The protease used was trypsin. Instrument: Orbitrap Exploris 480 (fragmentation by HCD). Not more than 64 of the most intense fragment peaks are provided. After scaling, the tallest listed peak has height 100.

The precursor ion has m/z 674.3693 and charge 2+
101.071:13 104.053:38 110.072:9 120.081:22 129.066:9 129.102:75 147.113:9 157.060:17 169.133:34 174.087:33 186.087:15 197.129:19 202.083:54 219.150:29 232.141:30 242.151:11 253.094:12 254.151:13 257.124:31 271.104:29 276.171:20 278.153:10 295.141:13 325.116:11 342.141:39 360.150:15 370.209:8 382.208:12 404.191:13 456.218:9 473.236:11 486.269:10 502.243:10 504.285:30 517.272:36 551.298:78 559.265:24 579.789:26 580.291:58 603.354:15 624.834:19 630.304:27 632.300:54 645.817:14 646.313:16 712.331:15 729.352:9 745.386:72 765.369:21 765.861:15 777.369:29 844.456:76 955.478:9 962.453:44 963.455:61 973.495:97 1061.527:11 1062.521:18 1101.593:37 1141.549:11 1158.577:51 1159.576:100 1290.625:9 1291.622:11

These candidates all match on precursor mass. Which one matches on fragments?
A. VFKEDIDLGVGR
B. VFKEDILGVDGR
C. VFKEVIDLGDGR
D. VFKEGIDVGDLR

VFKEVIDLGDGR, listed as C. Match counts for b and y ions: 7 for A, 7 for B, 12 for C and 6 for D.

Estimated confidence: 0.99
What each peak is: 232.141 = y(2), 404.191 = y(4), 517.272 = y(5), 632.300 = y(6), 745.386 = y(7), 844.456 = y(8), 973.495 = y(9), 1101.593 = y(10), 551.298 = y(10)^2, 624.834 = y(11)^2, 504.285 = b(4), 603.354 = b(5), 955.478 = y(9)-H2O, 486.269 = b(4)-H2O, 219.150 = a(2), 120.081 = immonium F
Probable co-eluting peptide: NSSALQGAMPVGQFAGSHMK (3+, m/z 673.33): 147.113 = y(1), 202.083 = b(2), 278.153 = y(2), 360.150 = b(4), 473.236 = b(5), 502.243 = y(4), 559.265 = y(5), 630.304 = y(6), 729.352 = b(8), 777.369 = y(7), 962.453 = y(9), 1061.527 = y(10), 1158.577 = y(11)